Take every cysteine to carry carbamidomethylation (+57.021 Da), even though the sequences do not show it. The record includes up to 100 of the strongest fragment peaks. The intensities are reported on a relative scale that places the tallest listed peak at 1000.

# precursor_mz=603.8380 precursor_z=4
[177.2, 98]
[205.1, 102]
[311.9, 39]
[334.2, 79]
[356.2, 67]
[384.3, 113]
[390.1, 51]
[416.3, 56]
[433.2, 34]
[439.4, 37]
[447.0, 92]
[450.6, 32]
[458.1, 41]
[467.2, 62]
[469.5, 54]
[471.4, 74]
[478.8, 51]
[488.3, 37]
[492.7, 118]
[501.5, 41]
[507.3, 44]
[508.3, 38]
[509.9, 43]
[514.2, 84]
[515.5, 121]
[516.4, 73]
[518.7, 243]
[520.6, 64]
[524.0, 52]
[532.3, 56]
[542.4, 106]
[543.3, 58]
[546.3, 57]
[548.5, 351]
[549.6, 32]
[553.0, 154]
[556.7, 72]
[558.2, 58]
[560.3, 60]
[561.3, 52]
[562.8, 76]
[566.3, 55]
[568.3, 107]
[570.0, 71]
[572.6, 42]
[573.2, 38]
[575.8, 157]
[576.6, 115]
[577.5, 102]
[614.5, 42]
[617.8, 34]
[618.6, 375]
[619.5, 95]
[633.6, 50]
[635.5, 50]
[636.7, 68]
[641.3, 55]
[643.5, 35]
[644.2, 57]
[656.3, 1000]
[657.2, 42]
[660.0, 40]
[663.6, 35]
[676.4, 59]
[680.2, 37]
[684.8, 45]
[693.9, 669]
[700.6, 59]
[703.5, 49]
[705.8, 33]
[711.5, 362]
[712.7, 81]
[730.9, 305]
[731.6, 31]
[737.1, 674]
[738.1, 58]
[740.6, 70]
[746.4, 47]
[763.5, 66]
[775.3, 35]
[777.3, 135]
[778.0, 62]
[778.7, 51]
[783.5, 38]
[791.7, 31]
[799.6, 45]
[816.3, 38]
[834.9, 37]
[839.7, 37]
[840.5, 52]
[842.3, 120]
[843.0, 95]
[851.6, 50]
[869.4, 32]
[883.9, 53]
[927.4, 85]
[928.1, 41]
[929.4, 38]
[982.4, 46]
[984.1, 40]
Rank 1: GFEIIDALHEHPAVTAPVVLKR (secure)
Chemical formula: C111H178N30O30; Theoretical neutral mass: 2411.3325 Da; Precursor mass error: -4.0 ppm; Intensity explained: 47%; Protein: Transcriptional regulatory protein SIN3 (SIN3, P22579); Neutral mass: 2411.323 Da
Explained peaks: y18^3 = 656.3, y20^3 = 737.1, y19^3 = 693.9, y17^3 = 618.6, y6 = 711.5, y11^2 = 575.8, y14^2 = 777.3, y4 = 515.5, y11^3 = 384.3, b16^3 = 568.3, b5-H2O = 542.4, b2 = 205.1, a2 = 177.2, b4 = 447.0, y17^2 = 927.4, y6 M+1 = 712.7, b3 = 334.2, b5 = 560.3, y3 = 416.3, b7 = 746.4, y5 = 614.5

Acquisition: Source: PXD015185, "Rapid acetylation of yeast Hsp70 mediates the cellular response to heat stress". Sample organism: Saccharomyces cerevisiae. Digest: trypsin. MS2 resolution: low (0.5 m/z tolerance).